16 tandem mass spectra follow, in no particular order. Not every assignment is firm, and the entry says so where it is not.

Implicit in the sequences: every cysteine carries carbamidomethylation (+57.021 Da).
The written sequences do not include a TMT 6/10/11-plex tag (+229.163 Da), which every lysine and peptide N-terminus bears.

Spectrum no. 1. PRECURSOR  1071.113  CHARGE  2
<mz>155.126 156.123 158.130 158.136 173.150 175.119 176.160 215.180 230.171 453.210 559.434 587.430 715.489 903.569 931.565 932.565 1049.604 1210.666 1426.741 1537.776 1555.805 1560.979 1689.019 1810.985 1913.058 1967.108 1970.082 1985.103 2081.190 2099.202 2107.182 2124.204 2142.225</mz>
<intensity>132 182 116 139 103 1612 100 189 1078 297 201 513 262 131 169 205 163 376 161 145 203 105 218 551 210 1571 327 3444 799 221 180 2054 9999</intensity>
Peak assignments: y_1 = 175.119 | y_3 = 453.210 | y_8 = 1210.666 | y_10 = 1426.741 | b_1 = 587.430 | b_2 = 715.489 | b_4 = 931.565 | b_9 = 1689.019 | b_11 = 1967.108 | y_11-NH3 = 1537.776 | a_1 = 559.434 | a_4 = 903.569 | cleaved tag = 230.171
ID: KQSEGLTKEYDR (prob. 0.90)
Theoretical neutral mass: 2140.2097 Da | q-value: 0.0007 | Species: Homo sapiens

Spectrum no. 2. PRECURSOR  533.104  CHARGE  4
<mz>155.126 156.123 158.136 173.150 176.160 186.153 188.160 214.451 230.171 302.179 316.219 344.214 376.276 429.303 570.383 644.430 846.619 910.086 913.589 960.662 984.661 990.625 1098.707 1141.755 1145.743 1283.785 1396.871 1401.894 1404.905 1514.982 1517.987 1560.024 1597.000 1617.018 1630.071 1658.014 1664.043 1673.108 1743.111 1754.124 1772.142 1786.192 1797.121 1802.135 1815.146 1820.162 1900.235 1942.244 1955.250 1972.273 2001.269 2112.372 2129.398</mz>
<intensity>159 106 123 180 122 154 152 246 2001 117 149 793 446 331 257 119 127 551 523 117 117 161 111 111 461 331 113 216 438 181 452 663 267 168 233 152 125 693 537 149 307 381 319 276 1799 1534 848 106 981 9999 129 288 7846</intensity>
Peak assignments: y_1 = 376.276 | y_3 = 846.619 | y_4 = 960.662 | y_7 = 1145.743 | y_9 = 1560.024 | y_10 = 1673.108 | y_11 = 1786.192 | b_1 = 344.214 | b_3 = 570.383 | b_5 = 984.661 | b_7 = 1098.707 | b_9 = 1283.785 | b_10 = 1396.871 | b_11 = 1754.124 | a_1 = 316.219 | a_2 = 429.303 | p = 2129.398 | cleaved tag = 230.171
ID: NIIGKGGANIKK (prob. 0.90)
Theoretical neutral mass: 2128.3867 Da | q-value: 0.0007 | Species: Homo sapiens

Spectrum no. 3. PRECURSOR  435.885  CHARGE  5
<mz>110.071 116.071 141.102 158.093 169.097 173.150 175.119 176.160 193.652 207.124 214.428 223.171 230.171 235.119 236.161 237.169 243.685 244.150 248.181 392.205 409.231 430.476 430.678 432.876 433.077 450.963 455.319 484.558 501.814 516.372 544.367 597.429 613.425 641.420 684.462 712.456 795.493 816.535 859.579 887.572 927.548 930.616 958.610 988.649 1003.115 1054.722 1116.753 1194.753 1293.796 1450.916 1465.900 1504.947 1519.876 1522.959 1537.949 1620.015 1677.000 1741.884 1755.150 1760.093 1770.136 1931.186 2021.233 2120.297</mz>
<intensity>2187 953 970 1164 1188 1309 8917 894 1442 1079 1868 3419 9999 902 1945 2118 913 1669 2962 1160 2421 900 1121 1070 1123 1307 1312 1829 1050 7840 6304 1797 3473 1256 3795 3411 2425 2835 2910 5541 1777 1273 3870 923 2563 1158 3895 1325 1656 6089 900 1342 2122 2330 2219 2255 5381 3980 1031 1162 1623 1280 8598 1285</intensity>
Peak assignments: y_1 = 175.119 | y_5 = 1116.753 | b_6 = 712.456 | b_11^2 = 887.572 | y_1-NH3 = 158.093 | a_6 = 684.462 | cleaved tag = 230.171
ID: LGGAAIYLAKKNIR (prob. 0.90)
Theoretical neutral mass: 2174.3872 Da | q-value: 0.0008 | Species: Homo sapiens

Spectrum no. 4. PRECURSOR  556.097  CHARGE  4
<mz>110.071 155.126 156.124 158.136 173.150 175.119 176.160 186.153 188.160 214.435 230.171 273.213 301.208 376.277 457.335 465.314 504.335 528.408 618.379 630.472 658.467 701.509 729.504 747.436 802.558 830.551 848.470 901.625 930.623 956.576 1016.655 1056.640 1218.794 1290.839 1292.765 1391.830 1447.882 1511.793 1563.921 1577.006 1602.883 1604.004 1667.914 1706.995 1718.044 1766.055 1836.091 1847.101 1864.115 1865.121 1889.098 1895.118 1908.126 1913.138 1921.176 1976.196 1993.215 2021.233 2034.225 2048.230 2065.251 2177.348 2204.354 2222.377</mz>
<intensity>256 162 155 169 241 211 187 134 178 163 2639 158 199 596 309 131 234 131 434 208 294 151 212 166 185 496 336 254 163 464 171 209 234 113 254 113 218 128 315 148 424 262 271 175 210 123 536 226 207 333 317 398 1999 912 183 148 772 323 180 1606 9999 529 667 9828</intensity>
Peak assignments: y_1 = 376.277 | y_2 = 504.335 | y_3 = 618.379 | y_5 = 848.470 | y_7 = 1292.765 | y_8 = 1391.830 | y_10 = 1563.921 | y_11 = 1921.176 | b_1 = 301.208 | b_2 = 658.467 | b_3 = 729.504 | b_4 = 830.551 | b_5^2 = 465.314 | b_6 = 1016.655 | b_9 = 1604.004 | b_10 = 1718.044 | a_1 = 273.213 | a_2 = 630.472 | a_3 = 701.509 | a_4 = 802.558 | cleaved tag = 230.171
ID: AKATVSKTENQK (prob. 0.90)
Theoretical neutral mass: 2220.3613 Da | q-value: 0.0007 | Species: Homo sapiens

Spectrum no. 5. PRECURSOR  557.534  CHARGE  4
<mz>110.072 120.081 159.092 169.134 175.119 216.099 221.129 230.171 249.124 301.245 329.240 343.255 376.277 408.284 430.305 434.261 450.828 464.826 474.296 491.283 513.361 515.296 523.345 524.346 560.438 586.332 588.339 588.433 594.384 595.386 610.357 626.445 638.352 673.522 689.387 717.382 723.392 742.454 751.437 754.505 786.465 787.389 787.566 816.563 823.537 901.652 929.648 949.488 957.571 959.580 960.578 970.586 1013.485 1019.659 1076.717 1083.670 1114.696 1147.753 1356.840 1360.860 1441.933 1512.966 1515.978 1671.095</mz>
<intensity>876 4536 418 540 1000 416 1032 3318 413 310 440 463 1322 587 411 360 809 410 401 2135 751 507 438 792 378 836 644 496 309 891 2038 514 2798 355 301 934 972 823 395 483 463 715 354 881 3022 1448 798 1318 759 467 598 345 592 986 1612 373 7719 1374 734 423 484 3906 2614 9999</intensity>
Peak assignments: y_1 = 175.119 | y_7 = 787.389 | y_9 = 1013.485 | b_2 = 434.261 | b_3 = 491.283 | b_4 = 638.352 | b_5 = 751.437 | y_5-CH4SO = 515.296 | y_6-CH4SO = 586.332 | y_7-CH4SO = 723.392 | y_9-CH4SO = 949.488 | a_4 = 610.357 | Imm-H = 110.072 | Imm-F = 120.081 | cleaved tag = 230.171
ID: GFGFITFTNPEHASVAM[Oxidation]R (prob. 0.90)
Theoretical neutral mass: 2226.1095 Da | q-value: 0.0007 | Species: Homo sapiens

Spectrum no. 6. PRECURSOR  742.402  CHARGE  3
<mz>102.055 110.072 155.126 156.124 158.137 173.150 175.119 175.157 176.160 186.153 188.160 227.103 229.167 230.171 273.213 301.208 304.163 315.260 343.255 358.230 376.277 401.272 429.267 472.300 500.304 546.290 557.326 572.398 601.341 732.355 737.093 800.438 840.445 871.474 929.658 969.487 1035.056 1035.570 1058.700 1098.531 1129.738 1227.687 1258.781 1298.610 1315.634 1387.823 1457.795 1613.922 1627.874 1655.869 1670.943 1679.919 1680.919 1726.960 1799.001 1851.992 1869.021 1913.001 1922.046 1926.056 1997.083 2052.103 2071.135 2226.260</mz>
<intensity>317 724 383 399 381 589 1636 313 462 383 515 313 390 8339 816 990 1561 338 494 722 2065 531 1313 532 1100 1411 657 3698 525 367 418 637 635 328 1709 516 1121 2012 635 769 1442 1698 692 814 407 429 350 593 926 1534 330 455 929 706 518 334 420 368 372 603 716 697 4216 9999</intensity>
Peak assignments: y_1 = 175.119 | y_2 = 304.163 | y_4 = 546.290 | y_6 = 732.355 | b_1 = 343.255 | b_2 = 472.300 | b_3 = 601.341 | b_5 = 800.438 | b_6 = 871.474 | b_11 = 1679.919 | b_13 = 1922.046 | a_1 = 315.260 | Imm-E = 102.055 | Imm-H = 110.072 | cleaved tag = 230.171
ID: LEEQAAQHKADIEER (prob. 0.90)
Theoretical neutral mass: 2224.1854 Da | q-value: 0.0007 | Species: Homo sapiens

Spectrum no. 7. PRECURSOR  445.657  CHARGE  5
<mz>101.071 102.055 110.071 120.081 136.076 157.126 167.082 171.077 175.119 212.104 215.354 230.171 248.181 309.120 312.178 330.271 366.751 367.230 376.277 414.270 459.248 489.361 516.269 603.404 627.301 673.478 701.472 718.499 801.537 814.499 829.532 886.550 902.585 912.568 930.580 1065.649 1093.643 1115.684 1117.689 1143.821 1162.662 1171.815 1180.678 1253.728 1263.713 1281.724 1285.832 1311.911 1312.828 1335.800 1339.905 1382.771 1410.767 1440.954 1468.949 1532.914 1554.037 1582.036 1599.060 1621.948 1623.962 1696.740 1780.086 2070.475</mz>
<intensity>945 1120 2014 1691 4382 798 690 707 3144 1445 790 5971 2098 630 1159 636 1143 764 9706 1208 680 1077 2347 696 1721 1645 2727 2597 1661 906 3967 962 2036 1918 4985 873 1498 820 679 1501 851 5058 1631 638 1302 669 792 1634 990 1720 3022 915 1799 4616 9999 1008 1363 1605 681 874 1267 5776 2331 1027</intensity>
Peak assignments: y_1 = 376.277 | y_2 = 489.361 | y_3 = 603.404 | y_5 = 814.499 | b_2 = 701.472 | b_3 = 829.532 | b_4 = 930.580 | b_5 = 1093.643 | b_6 = 1180.678 | b_7 = 1281.724 | b_8 = 1410.767 | b_4-H2O = 912.568 | b_6-H2O = 1162.662 | b_7-H2O = 1263.713 | a_2 = 673.478 | a_3 = 801.537 | a_4 = 902.585 | a_5 = 1065.649 | a_7 = 1253.728 | a_8 = 1382.771 | Imm-Q = 101.071 | Imm-E = 102.055 | Imm-Y = 136.076 | cleaved tag = 230.171
ID: NKQTYSTEPNNLK (prob. 0.99)
Theoretical neutral mass: 2223.2468 Da | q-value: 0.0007 | Species: Homo sapiens

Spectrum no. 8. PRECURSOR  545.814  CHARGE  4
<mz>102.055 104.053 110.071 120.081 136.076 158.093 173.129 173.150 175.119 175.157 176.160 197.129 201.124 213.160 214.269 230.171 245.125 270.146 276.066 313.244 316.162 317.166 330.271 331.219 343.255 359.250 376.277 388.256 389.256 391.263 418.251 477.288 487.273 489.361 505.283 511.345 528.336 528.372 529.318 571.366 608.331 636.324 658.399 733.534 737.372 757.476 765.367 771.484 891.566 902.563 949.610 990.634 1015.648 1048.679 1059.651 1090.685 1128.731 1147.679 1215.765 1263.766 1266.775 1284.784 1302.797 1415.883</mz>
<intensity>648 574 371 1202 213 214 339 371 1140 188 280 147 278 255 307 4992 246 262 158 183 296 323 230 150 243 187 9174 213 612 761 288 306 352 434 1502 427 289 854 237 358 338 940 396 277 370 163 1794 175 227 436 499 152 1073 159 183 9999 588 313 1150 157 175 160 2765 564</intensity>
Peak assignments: y_1 = 175.119 | y_5 = 902.563 | y_6 = 1015.648 | y_7 = 1128.731 | y_8 = 1215.765 | y_9 = 1302.797 | y_10 = 1415.883 | b_1 = 331.219 | b_2 = 418.251 | b_3 = 505.283 | b_4 = 636.324 | b_5 = 765.367 | y_1-NH3 = 158.093 | y_4-NH3 = 757.476 | y_9-H2O = 1284.784 | b_3-H2O = 487.273 | a_3 = 477.288 | a_4 = 608.331 | a_5 = 737.372 | Imm-E = 102.055 | Imm-M = 104.053 | cleaved tag = 230.171
ID: TSSMEISSILQELKR (prob. 0.99)
Theoretical neutral mass: 2179.2288 Da | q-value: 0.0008

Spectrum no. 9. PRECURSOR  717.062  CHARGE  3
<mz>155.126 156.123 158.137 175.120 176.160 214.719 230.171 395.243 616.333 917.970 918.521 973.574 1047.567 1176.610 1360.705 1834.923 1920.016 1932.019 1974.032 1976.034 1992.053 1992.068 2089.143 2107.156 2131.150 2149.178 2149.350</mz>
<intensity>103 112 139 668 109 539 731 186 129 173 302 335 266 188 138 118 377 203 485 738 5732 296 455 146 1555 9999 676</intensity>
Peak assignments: y_1 = 175.120 | y_4^2 = 395.243 | y_5 = 918.521 | y_6 = 1047.567 | y_7 = 1176.610 | b_4 = 973.574 | b_6^2 = 616.333 | b_7 = 1360.705 | p = 2149.178 | cleaved tag = 230.171
ID: KEQEEEEQKER (prob. 0.90)
Theoretical neutral mass: 2148.1631 Da | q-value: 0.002 | Species: Homo sapiens

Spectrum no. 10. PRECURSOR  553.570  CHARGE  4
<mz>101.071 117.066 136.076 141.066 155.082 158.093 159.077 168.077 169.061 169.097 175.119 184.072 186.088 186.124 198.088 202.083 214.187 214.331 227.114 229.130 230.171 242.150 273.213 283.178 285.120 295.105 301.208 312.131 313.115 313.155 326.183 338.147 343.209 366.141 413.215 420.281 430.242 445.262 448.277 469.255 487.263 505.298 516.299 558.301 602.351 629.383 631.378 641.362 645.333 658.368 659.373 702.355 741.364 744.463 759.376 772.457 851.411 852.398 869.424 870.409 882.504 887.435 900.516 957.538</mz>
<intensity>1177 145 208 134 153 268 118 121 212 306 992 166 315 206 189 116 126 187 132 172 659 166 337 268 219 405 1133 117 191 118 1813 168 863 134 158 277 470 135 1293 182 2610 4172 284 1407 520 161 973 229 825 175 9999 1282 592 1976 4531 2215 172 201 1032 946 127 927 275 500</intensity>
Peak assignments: b_2 = 445.262 | b_3 = 516.299 | b_4 = 629.383 | Imm-Q = 101.071 | Imm-Y = 136.076 | cleaved tag = 230.171
ID: SQAIYLESKDNQK (prob. 0.90)
Theoretical neutral mass: 2210.2515 Da | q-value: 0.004 | Species: Homo sapiens

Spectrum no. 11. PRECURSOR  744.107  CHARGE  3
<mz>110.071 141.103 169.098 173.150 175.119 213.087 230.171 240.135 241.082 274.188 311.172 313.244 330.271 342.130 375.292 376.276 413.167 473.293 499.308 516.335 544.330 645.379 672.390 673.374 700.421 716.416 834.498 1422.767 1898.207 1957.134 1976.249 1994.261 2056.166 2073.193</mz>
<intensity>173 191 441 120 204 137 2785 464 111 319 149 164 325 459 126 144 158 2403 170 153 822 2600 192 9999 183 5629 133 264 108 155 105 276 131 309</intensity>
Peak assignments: y_1 = 175.119 | y_2 = 274.188 | b_13 = 1957.134 | b_14 = 2056.166 | cleaved tag = 230.171
ID: IQEAVYKNVRPAEVR (prob. 0.60); something unlisted (prob. 0.40)

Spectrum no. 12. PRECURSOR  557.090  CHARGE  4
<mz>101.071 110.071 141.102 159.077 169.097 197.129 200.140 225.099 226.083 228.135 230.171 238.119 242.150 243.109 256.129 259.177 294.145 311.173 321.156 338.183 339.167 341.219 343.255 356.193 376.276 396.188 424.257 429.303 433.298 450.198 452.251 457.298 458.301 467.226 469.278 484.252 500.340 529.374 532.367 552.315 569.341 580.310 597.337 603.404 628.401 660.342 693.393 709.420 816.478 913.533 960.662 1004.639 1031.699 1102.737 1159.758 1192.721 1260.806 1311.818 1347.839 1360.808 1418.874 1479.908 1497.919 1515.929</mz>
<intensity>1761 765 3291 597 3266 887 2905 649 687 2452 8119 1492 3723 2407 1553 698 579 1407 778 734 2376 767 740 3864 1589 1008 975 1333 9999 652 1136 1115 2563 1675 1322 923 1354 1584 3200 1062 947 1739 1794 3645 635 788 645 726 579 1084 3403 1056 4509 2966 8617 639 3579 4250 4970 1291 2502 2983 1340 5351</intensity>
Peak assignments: none made
ID: no peptide assigned

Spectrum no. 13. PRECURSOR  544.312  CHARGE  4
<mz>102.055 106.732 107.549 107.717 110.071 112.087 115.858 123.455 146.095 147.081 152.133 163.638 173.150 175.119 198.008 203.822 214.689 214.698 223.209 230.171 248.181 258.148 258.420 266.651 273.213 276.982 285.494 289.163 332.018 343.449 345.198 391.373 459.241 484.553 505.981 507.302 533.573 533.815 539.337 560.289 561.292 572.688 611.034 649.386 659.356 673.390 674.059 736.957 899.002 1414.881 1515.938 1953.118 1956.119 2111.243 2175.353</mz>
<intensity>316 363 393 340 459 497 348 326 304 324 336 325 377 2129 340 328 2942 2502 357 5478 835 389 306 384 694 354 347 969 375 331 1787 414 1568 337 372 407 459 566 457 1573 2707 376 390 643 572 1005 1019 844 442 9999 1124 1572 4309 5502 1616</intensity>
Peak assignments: none made
ID: no confident match

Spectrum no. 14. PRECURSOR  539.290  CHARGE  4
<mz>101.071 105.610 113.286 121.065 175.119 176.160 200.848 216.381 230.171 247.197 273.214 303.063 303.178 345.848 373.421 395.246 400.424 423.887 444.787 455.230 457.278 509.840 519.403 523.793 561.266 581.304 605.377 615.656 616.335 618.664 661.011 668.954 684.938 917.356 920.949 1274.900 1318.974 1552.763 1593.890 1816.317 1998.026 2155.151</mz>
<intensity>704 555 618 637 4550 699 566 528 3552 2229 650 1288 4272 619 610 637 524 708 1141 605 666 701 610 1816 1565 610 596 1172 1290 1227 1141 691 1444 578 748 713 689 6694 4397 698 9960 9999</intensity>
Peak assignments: none made
ID: none found

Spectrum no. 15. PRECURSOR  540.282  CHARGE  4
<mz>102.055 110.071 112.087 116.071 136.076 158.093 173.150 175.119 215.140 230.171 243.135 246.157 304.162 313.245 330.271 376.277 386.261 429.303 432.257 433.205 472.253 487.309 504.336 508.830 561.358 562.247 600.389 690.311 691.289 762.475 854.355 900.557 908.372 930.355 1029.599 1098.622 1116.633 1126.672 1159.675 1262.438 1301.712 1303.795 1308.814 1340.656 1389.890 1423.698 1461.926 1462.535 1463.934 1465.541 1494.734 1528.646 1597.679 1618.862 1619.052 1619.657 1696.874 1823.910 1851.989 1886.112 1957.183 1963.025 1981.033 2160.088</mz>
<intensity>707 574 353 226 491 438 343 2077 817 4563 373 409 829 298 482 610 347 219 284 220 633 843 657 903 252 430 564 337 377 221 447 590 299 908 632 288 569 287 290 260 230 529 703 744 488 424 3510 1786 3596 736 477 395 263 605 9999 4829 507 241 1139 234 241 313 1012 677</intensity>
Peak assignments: none made
ID: no peptide assigned

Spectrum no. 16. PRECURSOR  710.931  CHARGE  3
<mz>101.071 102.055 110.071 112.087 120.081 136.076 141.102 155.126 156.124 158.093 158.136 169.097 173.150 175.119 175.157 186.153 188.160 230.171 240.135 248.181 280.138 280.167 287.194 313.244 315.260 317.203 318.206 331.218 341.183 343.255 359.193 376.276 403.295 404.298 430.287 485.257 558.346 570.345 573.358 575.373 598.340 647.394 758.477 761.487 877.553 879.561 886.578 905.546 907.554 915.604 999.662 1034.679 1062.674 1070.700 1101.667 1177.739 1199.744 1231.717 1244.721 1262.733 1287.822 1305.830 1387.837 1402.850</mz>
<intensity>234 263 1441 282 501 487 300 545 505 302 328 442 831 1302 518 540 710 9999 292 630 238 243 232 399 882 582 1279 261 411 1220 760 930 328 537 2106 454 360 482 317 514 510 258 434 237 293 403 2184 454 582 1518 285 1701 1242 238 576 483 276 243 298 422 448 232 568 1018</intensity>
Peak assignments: none made
ID: no confident match

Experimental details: Species of origin: Homo sapiens. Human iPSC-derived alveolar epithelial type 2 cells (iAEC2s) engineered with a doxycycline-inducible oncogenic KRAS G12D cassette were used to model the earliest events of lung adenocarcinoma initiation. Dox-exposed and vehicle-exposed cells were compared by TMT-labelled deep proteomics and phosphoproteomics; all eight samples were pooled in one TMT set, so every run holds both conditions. Protein cleavage by trypsin. Instrument | Q Exactive HF-X. Fragment peaks have been charge-reduced to 1+ wherever their charge could be determined.